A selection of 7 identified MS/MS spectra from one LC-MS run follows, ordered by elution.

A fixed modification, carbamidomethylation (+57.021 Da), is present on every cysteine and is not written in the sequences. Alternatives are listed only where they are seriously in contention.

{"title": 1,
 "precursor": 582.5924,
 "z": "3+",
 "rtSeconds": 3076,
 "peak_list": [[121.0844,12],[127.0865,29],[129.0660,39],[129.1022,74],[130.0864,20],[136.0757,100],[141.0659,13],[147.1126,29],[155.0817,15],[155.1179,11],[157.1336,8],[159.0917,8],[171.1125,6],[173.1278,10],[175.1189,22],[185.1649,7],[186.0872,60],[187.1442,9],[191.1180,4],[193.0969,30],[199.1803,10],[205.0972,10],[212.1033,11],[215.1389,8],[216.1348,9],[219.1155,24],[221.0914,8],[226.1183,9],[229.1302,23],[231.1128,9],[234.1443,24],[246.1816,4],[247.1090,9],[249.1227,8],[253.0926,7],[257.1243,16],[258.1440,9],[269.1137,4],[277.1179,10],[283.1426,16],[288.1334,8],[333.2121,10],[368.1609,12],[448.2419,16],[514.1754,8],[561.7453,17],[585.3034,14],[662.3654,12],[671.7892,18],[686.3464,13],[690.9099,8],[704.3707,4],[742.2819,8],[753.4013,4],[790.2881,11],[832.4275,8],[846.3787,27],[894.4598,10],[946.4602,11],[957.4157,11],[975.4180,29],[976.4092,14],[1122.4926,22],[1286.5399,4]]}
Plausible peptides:
* GAGAFGYFECTHDVSK [99%]
Share of listed intensity explained: 63% | Cleavages seen: 13 of 15
Fragment ions:
129.0660	b2
129.1022	y1-H2O
130.0864	y1-NH3
136.0757	imm. Y
147.1126	y1
186.0872	b3
193.0969	internal GY-CO
205.0972	internal FG
216.1348	y2-H2O
221.0914	internal GY
229.1302	a4
234.1443	y2
249.1227	internal FE-CO
253.0926	internal HD
257.1243	b4
277.1179	internal FE
333.2121	y3
368.1609	internal FGY
448.2419	y4
561.7453	y9++
585.3034	y5
671.7892	y11++
686.3464	y6
846.3787	y7
957.4157	y8-H2O
975.4180	y8
1122.4926	y9

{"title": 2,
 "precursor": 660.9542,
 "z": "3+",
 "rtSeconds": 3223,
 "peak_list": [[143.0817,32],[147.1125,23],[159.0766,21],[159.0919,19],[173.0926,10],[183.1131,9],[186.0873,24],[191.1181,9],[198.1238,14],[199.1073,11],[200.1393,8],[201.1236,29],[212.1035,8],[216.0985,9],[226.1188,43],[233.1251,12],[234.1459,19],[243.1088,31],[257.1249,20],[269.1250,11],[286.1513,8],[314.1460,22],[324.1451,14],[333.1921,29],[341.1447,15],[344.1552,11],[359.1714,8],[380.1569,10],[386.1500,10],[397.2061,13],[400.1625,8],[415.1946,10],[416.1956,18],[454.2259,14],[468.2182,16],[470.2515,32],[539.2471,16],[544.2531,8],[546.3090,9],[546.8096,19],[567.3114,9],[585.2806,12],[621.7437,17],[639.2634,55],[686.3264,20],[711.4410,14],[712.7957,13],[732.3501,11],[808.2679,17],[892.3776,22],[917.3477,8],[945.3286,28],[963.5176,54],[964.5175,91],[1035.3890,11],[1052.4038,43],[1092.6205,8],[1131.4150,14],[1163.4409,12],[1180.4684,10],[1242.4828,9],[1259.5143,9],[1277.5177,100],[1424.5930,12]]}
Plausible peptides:
* AATGGQAFPQCCFDHWK [99%]
Share of listed intensity explained: 56% | Cleavages seen: 11 of 16
Fragment ions:
143.0817	b2
147.1125	y1
159.0766	internal TG
159.0919	imm. W
173.0926	internal AT
186.0873	internal GQ
216.0985	internal TGG
226.1188	b3-H2O
243.1088	internal GGQ
257.1249	internal GQA
314.1460	internal GGQA
324.1451	internal HW
333.1921	y2
344.1552	internal TGGQ
386.1500	internal PQC
400.1625	internal FDH
468.2182	b6-H2O
470.2515	y3
585.2806	y4
639.2634	y9++
686.3264	b8-H2O
712.7957	y10++
732.3501	y5
892.3776	y6
1035.3890	y7-NH3
1052.4038	y7
1163.4409	y8-NH3
1180.4684	y8
1259.5143	y9-H2O
1277.5177	y9
1424.5930	y10

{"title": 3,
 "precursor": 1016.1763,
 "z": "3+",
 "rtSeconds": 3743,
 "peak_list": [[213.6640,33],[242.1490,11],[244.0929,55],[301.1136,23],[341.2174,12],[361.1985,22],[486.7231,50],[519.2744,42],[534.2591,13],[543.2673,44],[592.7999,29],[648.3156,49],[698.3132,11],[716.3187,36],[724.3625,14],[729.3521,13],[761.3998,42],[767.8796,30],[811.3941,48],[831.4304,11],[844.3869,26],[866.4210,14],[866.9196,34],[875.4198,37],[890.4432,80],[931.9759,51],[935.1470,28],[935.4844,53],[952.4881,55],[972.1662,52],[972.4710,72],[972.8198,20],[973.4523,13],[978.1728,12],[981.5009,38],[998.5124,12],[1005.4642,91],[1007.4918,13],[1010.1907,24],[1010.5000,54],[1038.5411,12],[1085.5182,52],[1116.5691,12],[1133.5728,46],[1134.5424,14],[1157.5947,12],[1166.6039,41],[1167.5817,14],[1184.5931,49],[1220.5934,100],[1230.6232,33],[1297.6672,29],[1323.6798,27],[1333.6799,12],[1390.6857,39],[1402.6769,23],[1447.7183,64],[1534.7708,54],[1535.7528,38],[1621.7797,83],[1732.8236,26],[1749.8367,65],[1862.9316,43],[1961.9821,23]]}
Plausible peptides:
* DQGTGKEQQIVIQSSGGLSKDEIENMVR [99%]
Share of listed intensity explained: 78% | Cleavages seen: 21 of 27
Fragment ions:
242.1490	internal QI
244.0929	b2
301.1136	b3
341.2174	internal QIV
486.7231	b9++
519.2744	y4
534.2591	b10-H2O++
543.2673	b10++
592.7999	b11++
648.3156	y5
698.3132	b7-H2O
716.3187	b7
724.3625	y13++
761.3998	y6
767.8796	y14++
811.3941	y15++
844.3869	b8
866.4210	y16-H2O++
866.9196	y16-NH3++
875.4198	y16++
890.4432	y7
931.9759	y17++
935.1470	y26+++
935.4844	y26+++ isotope
981.5009	y18++
1005.4642	y8
1010.5000	precursor-NH3+++
1085.5182	b10
1133.5728	y9
1134.5424	b22-H2O++
1157.5947	y21-NH3++
1167.5817	b11-NH3
1184.5931	b11
1220.5934	y10
1230.6232	y22++
1297.6672	b12
1333.6799	y11
1390.6857	y12
1447.7183	y13
1534.7708	y14
1621.7797	y15
1732.8236	y16-NH3
1749.8367	y16
1862.9316	y17
1961.9821	y18

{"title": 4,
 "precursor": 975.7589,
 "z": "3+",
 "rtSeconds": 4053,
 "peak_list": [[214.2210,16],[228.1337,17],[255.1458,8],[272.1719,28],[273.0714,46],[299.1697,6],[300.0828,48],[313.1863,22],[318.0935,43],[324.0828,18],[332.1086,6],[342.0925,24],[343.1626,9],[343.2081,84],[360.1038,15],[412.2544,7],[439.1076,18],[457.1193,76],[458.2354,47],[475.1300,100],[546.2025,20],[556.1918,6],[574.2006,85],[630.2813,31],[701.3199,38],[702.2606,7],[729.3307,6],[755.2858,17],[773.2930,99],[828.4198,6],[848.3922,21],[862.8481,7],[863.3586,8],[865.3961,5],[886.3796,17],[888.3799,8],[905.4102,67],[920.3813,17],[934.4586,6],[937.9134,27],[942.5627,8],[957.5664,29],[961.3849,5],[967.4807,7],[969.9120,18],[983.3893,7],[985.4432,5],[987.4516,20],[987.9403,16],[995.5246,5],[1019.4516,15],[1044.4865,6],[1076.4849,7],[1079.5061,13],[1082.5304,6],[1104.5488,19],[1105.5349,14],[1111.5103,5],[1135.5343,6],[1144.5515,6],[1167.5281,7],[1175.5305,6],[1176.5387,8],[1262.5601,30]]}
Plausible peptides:
* [+42.0106]-DDSDVQALVVDNGSGM[+15.9949]CKAGFAGDDAPR [99%]
Share of listed intensity explained: 74% | Cleavages seen: 16 of 27
Fragment ions:
228.1337	internal VQ
255.1458	y2-NH3
272.1719	y2
273.0714	b2
299.1697	internal VQA
300.0828	internal DSD-H2O
313.1863	internal QAL
318.0935	internal DSD
332.1086	a3
342.0925	b3-H2O
343.1626	internal DVQ
343.2081	y3
360.1038	b3
412.2544	internal VQAL
457.1193	b4-H2O
458.2354	y4
475.1300	b4
546.2025	a5
556.1918	b5-H2O
574.2006	b5
630.2813	y6
701.3199	y7
702.2606	b6
755.2858	b7-H2O
773.2930	b7
848.3922	y8
886.3796	b8
888.3799	y9-NH3
905.4102	y9
985.4432	b9
1104.5488	y11
1167.5281	y23-H2O++
1176.5387	y23++

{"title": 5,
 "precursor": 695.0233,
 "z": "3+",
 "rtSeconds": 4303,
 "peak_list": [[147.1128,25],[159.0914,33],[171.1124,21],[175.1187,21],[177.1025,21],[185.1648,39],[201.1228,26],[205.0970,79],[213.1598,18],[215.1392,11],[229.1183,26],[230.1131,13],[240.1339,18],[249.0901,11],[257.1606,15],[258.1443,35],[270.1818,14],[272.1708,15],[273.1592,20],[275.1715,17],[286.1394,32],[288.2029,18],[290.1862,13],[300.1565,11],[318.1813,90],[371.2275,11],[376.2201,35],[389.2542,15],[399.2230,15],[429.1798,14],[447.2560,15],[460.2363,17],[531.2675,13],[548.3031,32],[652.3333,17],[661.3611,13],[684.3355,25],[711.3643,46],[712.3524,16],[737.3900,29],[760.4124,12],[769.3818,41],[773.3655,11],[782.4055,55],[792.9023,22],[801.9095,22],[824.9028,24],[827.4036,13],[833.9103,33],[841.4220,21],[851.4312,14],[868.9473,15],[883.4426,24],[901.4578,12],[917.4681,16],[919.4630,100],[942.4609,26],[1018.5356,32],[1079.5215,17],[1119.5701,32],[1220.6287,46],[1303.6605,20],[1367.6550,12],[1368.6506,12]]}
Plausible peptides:
* FGIVEGLM[+15.9949]TTVHAYTATQK [99%]
Share of listed intensity explained: 76% | Cleavages seen: 16 of 18
Fragment ions:
147.1128	y1
171.1124	internal GI
177.1025	a2
185.1648	internal IV-CO
201.1228	internal TV
205.0970	b2
213.1598	internal IV
229.1183	internal VE
230.1131	internal TQ
249.0901	internal M[+15.9949]T
257.1606	y2-H2O
258.1443	y2-NH3
270.1818	internal GIV
275.1715	y2
286.1394	internal VEG
290.1862	a3
300.1565	internal EGL
318.1813	b3
376.2201	y3
399.2230	internal GIVE
447.2560	y4
460.2363	y8++
548.3031	y5
652.3333	y12-CH4SO++
684.3355	y12++
711.3643	y6
737.3900	y14-CH4SO++
769.3818	y14++
782.4055	y7
801.9095	y15-CH4SO++
824.9028	y15-H2O++
833.9103	y15++
883.4426	y16++
901.4578	y8-H2O
919.4630	y8
1018.5356	y9
1119.5701	y10
1220.6287	y11
1303.6605	y12-CH4SO
1367.6550	y12
1368.6506	y12 isotope

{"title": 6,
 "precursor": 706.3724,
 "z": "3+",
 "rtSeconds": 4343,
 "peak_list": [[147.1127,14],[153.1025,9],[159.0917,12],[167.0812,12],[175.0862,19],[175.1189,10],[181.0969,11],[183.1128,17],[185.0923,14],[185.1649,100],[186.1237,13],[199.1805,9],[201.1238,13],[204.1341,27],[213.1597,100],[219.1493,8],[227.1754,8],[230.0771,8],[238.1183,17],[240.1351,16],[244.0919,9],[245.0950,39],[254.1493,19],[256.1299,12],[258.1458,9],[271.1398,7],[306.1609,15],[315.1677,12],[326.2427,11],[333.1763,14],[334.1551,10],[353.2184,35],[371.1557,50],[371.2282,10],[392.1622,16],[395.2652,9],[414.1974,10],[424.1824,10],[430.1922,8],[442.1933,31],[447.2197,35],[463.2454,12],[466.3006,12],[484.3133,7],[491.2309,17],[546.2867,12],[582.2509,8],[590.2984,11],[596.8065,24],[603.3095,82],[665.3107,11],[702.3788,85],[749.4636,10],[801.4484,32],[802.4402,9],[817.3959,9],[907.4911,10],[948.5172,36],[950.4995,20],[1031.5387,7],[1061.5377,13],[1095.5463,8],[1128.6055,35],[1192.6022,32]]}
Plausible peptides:
* VIISAPSADAPM[+15.9949]FVVGVNEGK [99%]
Share of listed intensity explained: 77% | Cleavages seen: 14 of 20
Fragment ions:
147.1127	y1
167.0812	internal PS-H2O
183.1128	internal IS-H2O
185.0923	internal PS
185.1649	a2
186.1237	y2-H2O
199.1805	internal II-CO
201.1238	internal IS
204.1341	y2
213.1597	b2
227.1754	internal II
238.1183	internal SAP-H2O
244.0919	internal NE
245.0950	internal PM[+15.9949]
256.1299	internal SAP
271.1398	internal GVN
315.1677	y3-H2O
326.2427	b3
333.1763	y3
371.1557	internal PSAD
392.1622	internal PM[+15.9949]F
395.2652	b4-H2O
430.1922	y4-NH3
442.1933	internal PSADA
447.2197	y4
466.3006	b5-H2O
484.3133	b5
491.2309	internal PM[+15.9949]FV
546.2867	y5
590.2984	internal PM[+15.9949]FVV
596.8065	y11++
603.3095	y6
702.3788	y7
801.4484	y8
817.3959	y16++
907.4911	b10-H2O
948.5172	y9
1095.5463	y10
1128.6055	y11-CH4SO
1192.6022	y11

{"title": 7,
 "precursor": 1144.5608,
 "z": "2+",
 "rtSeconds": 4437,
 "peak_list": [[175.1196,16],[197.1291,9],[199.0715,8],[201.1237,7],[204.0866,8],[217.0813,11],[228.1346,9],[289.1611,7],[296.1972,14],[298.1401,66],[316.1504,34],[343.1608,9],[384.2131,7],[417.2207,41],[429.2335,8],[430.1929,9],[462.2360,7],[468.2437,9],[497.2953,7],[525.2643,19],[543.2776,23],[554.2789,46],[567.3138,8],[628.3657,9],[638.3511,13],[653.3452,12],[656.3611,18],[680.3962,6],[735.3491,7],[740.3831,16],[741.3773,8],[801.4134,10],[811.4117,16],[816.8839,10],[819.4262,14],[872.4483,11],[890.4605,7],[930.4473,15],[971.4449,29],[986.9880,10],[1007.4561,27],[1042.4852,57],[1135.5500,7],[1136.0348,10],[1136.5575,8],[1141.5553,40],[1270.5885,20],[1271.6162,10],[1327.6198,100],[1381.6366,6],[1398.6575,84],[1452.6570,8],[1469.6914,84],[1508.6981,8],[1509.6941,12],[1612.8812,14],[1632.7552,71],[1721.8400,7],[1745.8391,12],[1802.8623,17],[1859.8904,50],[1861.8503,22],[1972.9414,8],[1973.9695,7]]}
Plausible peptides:
* DTVIGGLYAAGEVACASVHGANR [99%]
Share of listed intensity explained: 83% | Cleavages seen: 20 of 22
Fragment ions:
175.1196	y1
199.0715	b2-H2O
201.1237	internal TV
217.0813	b2
228.1346	internal IGG
289.1611	y2
298.1401	b3-H2O
316.1504	b3
417.2207	y4
429.2335	b4
468.2437	b5-H2O
525.2643	b6-H2O
543.2776	b6
554.2789	y5
628.3657	a7
638.3511	b7-H2O
653.3452	y6
656.3611	b7
735.3491	y15++
740.3831	y7
801.4134	b8-H2O
811.4117	y8
816.8839	y16++
819.4262	b8
872.4483	b9-H2O
890.4605	b9
930.4473	y19++
971.4449	y9
986.9880	y20++
1042.4852	y10
1135.5500	precursor-H2O++
1136.0348	precursor-NH3++
1141.5553	y11
1270.5885	y12
1327.6198	y13
1381.6366	y14-NH3
1398.6575	y14
1452.6570	y15-NH3
1469.6914	y15
1632.7552	y16
1745.8391	y17
1802.8623	y18
1859.8904	y19

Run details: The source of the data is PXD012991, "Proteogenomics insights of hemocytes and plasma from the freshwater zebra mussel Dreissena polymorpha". Derived from Dreissena polymorpha. enzyme=trypsin. The spectra were recorded on Q Exactive.